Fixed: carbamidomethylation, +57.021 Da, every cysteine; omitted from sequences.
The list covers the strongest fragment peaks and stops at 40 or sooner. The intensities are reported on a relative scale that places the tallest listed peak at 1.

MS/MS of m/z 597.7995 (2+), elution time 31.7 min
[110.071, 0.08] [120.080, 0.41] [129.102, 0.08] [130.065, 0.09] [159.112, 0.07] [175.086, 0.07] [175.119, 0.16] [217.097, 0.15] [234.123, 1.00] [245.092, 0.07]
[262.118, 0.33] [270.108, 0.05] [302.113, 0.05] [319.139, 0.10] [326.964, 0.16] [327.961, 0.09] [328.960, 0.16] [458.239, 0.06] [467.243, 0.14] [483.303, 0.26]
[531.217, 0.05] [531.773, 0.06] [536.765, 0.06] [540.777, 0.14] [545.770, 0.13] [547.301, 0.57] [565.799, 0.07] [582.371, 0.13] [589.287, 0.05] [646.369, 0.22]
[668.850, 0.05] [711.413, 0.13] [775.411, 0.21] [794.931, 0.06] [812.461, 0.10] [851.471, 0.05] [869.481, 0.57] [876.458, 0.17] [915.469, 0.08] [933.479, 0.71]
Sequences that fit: {"NFGTEVPM[Oxidation]KR": "confident, 99%"}
PTMs: oxidation on M8
Precursor neutral mass: 1193.584 Da
Residues the ladder does not order: P7-K9
Peaks accounted for: 234.123 a2; 933.479 y8; 869.481 y8-CH4SO; 547.301 y4; 120.080 immonium F; 262.118 b2; 483.303 y4-CH4SO; 646.369 y5; 775.411 y6; 876.458 y7; 175.119 y1; 540.777 y9++; 467.243 y8++; 711.413 y6-CH4SO; 582.371 y5-CH4SO; 319.139 b3; 812.461 y7-CH4SO; 915.469 y8-H2O; 245.092 b2-NH3; 565.799 prec-CH4SO++; 531.773 y9-H2O++; 458.239 y8-H2O++; 589.287 prec-NH3++; 531.217 b5-H2O; 302.113 b3-NH3

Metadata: The sample: organism: Brassica napus; material: rapeseed protein isolate; extract: alkaline extraction, acid precipitation, soluble at pH 7.2, ultrafiltration 3 kDa. The proteins were cleaved with trypsin. Which instrument and fragmentation? Orbitrap Exploris 480 and HCD.